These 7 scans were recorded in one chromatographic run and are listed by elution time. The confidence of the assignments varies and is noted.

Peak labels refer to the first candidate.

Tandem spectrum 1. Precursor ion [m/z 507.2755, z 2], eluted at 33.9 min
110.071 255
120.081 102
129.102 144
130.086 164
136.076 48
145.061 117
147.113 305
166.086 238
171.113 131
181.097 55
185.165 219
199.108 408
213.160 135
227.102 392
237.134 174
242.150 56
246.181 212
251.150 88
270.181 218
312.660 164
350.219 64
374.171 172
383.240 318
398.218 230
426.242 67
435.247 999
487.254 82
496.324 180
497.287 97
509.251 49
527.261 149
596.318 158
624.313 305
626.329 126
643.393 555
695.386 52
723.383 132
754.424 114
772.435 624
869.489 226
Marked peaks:
- y1, 147.113
- y2, 246.181
- y3, 383.240
- y4, 496.324
- y5, 643.393
- y6, 772.435
- y7, 869.489
- y7²⁺, 435.247
- b1, 145.061
- y1-H2O, 129.102
- y1-NH3, 130.086
- y6-H2O, 754.424
- y7-H2O²⁺, 426.242
- internal PE-CO, 199.108
- internal PE, 227.102
- internal HV, 237.134
- internal LH, 251.150
- internal LHV, 350.219
- internal PEF, 374.171
- internal FLH, 398.218
- internal PEFL, 487.254
- internal FLHV, 497.287
- internal EFLH, 527.261
- internal PEFLH, 624.313
- internal PEFLHV, 723.383
- imm(H), 110.071
- imm(F), 120.081
Ranking:
1. [Carbamyl]-TPEFLHVK (99%)
Mass error: +2.2 ppm; Intensity explained: 80%; Cleavages seen: 7 of 7; Protein match: Nebulette (NEBL, O76041); Protein positions: 394-401; Neutral mass: 1012.536 Da; Order not fixed by the main ion series: none

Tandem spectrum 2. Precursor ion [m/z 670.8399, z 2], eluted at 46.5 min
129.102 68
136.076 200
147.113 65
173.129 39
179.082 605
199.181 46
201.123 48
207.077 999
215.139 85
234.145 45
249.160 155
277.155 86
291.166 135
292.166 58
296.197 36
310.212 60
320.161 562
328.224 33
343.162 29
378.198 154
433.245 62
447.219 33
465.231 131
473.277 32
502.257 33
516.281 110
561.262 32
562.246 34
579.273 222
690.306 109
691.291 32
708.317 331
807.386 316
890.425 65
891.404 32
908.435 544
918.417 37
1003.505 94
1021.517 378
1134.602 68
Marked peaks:
- y1, 147.113
- y2, 234.145
- y3, 291.166
- y4, 378.198
- y5, 465.231
- y6, 579.273
- y7, 708.317
- y8, 807.386
- y9, 908.435
- y10, 1021.517
- y11, 1134.602
- b1, 207.077
- b2, 320.161
- b3, 433.245
- y1-H2O, 129.102
- y5-H2O, 447.219
- y6-H2O, 561.262
- y6-NH3, 562.246
- y7-H2O, 690.306
- y7-NH3, 691.291
- y9-H2O, 890.425
- y9-NH3, 891.404
- y10-H2O, 1003.505
- y10-H2O²⁺, 502.257
- b4-H2O, 516.281
- a1, 179.082
- a2, 292.166
- internal TV-CO, 173.129
- internal TV, 201.123
- internal LT, 215.139
- internal ILT-H2O, 310.212
- internal ILT, 328.224
- internal VEN, 343.162
- imm(Y), 136.076
Ranking:
1. [Carbamyl]-YILTVENSSGSK (99%)
Mass error: +2.4 ppm; Intensity explained: 94%; Cleavages seen: 11 of 11; Protein match: Titin (TTN, Q8WZ42); Protein positions: 22856-22867; Neutral mass: 1339.665 Da; Order not fixed by the main ion series: none

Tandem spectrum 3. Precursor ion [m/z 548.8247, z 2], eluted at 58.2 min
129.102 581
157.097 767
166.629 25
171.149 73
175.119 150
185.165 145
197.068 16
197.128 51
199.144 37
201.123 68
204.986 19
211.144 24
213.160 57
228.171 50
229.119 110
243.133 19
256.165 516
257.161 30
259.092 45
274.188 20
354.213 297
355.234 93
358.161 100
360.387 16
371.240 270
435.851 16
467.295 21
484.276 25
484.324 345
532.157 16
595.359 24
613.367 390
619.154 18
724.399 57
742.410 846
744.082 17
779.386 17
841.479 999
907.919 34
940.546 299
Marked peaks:
- y1, 175.119
- y2, 274.188
- y3, 371.240
- y4, 484.324
- y5, 613.367
- y6, 742.410
- y7, 841.479
- y8, 940.546
- b1, 157.097
- b2, 256.165
- b3, 355.234
- b4, 484.276
- y2-NH3, 257.161
- y3-NH3, 354.213
- y4-NH3, 467.295
- y5-H2O, 595.359
- y6-H2O, 724.399
- a1, 129.102
- a2, 228.171
- internal VV-CO, 171.149
- internal PV, 197.128
- internal VV, 199.144
- internal VE-CO, 201.123
- internal LP, 211.144
- internal VE, 229.119
- internal EL, 243.133
- internal EE, 259.092
- internal VEE, 358.161
Ranking:
1. [Carbamyl]-LVVEELPVR (99%)
Mass error: +5.5 ppm; Intensity explained: 94%; Cleavages seen: 8 of 8; Protein match: Titin (TTN, Q8WZ42); Protein positions: 12132-12140; Neutral mass: 1095.635 Da; Order not fixed by the main ion series: none

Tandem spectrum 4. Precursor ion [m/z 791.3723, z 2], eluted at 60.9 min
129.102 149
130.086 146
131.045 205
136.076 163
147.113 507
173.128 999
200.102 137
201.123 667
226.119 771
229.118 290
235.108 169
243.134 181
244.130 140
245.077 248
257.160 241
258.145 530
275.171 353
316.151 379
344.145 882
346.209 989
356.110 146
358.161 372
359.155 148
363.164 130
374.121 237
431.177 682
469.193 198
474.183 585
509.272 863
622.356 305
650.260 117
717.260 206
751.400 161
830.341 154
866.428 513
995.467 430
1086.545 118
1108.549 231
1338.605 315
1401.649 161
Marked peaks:
- y1, 147.113
- y2, 275.171
- y3, 346.209
- y4, 509.272
- y5, 622.356
- y6, 751.400
- y7, 866.428
- y8, 995.467
- y9, 1108.549
- y11, 1338.605
- b1, 131.045
- b2, 244.130
- b3, 359.155
- b4, 474.183
- y1-H2O, 129.102
- y1-NH3, 130.086
- y2-H2O, 257.160
- y2-NH3, 258.145
- b2-H2O, 226.119
- internal AQ, 200.102
- internal ID-CO, 201.123
- internal ID, 229.118
- internal YA, 235.108
- internal LE, 243.134
- internal ED, 245.077
- internal IDD, 344.145
- internal EDE-H2O, 356.110
- internal DLE, 358.161
- internal YAQ, 363.164
- internal EDE, 374.121
- imm(Y), 136.076
Ranking:
1. [Carbamyl]-SIDDLEDELYAQK (99%)
Mass error: +6.0 ppm; Intensity explained: 79%; Cleavages seen: 12 of 12; Protein match: Tropomyosin alpha-1 chain (TPM1, P09493); Protein positions: 252-264; Neutral mass: 1580.730 Da; Order not fixed by the main ion series: none

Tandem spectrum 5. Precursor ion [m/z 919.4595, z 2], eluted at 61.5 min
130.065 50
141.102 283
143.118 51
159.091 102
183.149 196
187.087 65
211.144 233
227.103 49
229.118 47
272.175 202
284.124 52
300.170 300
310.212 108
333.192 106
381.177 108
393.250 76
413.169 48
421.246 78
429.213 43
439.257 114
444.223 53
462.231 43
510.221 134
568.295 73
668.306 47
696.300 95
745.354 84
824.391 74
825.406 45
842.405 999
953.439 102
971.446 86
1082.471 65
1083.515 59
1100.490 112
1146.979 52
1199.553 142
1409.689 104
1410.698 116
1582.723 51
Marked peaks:
- y2, 333.192
- y3, 462.231
- y6, 745.354
- y7, 842.405
- y8, 971.446
- y9, 1100.490
- y10, 1199.553
- y12, 1409.689
- b2, 300.170
- b3, 429.213
- y3-H2O, 444.223
- y7-H2O, 824.391
- y8-H2O, 953.439
- y9-H2O, 1082.471
- a2, 272.175
- internal PL-CO, 183.149
- internal PL, 211.144
- internal EP, 227.103
- internal VE, 229.118
- internal PAD, 284.124
- internal PLV, 310.212
- internal PPAD, 381.177
- internal PADQ[Deamidated], 413.169
- internal EPLV, 439.257
- internal PPADQ[Deamidated], 510.221
- internal PLVEE, 568.295
- internal PPADQ[Deamidated]W, 696.300
- imm(W), 159.091
- y12 M+1, 1410.698
Ranking:
1. LWEPLVEEPPADQ[Deamidated]WK (99%)
Mass error: +6.0 ppm; Intensity explained: 82%; Cleavages seen: 9 of 14; Protein match: NADH dehydrogenase [ubiquinone] 1 alpha subcomplex subunit 5 (NDUFA5, Q16718); Protein positions: 99-113; Neutral mass: 1836.904 Da; Order not fixed by the main ion series: L1-W2, P4-L5, P10-D12, W14-K15

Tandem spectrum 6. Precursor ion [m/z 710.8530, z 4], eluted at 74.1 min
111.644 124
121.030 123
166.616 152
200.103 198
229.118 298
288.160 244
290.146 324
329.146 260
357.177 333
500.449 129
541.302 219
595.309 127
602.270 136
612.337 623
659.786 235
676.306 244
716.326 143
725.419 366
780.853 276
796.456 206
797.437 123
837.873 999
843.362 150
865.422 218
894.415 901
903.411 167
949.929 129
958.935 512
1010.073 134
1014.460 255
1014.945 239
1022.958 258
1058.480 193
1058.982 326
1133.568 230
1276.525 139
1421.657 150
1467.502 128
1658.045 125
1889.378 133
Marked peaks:
- y2, 290.146
- y8, 903.411
- y10²⁺, 602.270
- y11²⁺, 659.786
- y12²⁺, 716.326
- y13²⁺, 780.853
- y14²⁺, 837.873
- y15²⁺, 894.415
- y16²⁺, 958.935
- y17²⁺, 1022.958
- y18²⁺, 1058.480
- b2, 229.118
- b3, 357.177
- b5, 541.302
- b6, 612.337
- b7, 725.419
- b8, 796.456
- y16-H2O²⁺, 949.929
- y17-NH3²⁺, 1014.460
- b6-NH3, 595.309
- internal AQ, 200.103
- internal AQE, 329.146
- y18²⁺ M+1, 1058.982
Ranking:
1. VEQIAAIAQELNELDYHDAVNVN[Deamidated]DR (80%)
2. VEQIAAIAQELNELDYHDAVN[Deamidated]VNDR (20%)
These differ only in where the modification sits.
Protein match: Alpha-actinin-2 (ACTN2, P35609); Protein positions: 458-482; Neutral mass: 2839.383 Da

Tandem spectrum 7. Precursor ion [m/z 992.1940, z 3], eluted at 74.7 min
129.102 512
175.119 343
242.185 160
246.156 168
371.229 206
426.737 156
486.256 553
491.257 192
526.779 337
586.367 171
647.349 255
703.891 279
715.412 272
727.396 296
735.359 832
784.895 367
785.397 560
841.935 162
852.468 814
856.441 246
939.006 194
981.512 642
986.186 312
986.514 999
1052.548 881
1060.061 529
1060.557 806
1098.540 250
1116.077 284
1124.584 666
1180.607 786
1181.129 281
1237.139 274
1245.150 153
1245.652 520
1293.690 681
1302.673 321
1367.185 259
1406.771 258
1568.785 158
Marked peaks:
- y1, 175.119
- y2, 246.156
- y5, 586.367
- y6, 715.412
- y7, 852.468
- y7²⁺, 426.737
- y8, 981.512
- y8²⁺, 491.257
- y9, 1052.548
- y9²⁺, 526.779
- y10, 1180.607
- y11, 1293.690
- y11²⁺, 647.349
- y12, 1406.771
- y12²⁺, 703.891
- y16²⁺, 939.006
- y19²⁺, 1060.061
- y20²⁺, 1124.584
- y21²⁺, 1181.129
- y22²⁺, 1245.150
- y23²⁺, 1302.673
- y24²⁺, 1367.185
- b2, 242.185
- b3, 371.229
- b4, 486.256
- b6, 727.396
- b7, 856.441
- b10, 1098.540
- b13²⁺, 735.359
- b14, 1568.785
- b14²⁺, 784.895
- y20-NH3²⁺, 1116.077
- precursor-H2O³⁺, 986.186
- precursor-NH3³⁺, 986.514
- b14²⁺ M+1, 785.397
- y19²⁺ M+1, 1060.557
Ranking:
1. KLEDQLQ[Deamidated]GGQLEEVILQAEHELNLAR (90%)
2. KLEDQLQGGQ[Deamidated]LEEVILQAEHELNLAR (5%)
These differ only in where the modification sits.
Mass error: +6.5 ppm; Intensity explained: 91%; Cleavages seen: 18 of 25; Protein match: NADH dehydrogenase [ubiquinone] 1 alpha subcomplex subunit 5 (NDUFA5, Q16718); Protein positions: 67-92; Neutral mass: 2973.560 Da; Order not fixed by the main ion series: K1-L2, G8-Q10, L11-E13, L22-L24

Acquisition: Taxonomy: Homo sapiens. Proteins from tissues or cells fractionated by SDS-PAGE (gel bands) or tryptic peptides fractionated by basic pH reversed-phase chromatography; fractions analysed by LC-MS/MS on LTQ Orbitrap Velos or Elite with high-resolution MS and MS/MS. Sample details: clinical group: histologically normal; time: adult; material: heart; extract: basic reversed-phase peptide fractionation; method: basic reversed-phase fractionation, LTQ Orbitrap Velos; fraction: 06. The enzyme used for digestion was trypsin. Which fragmentation method? HCD.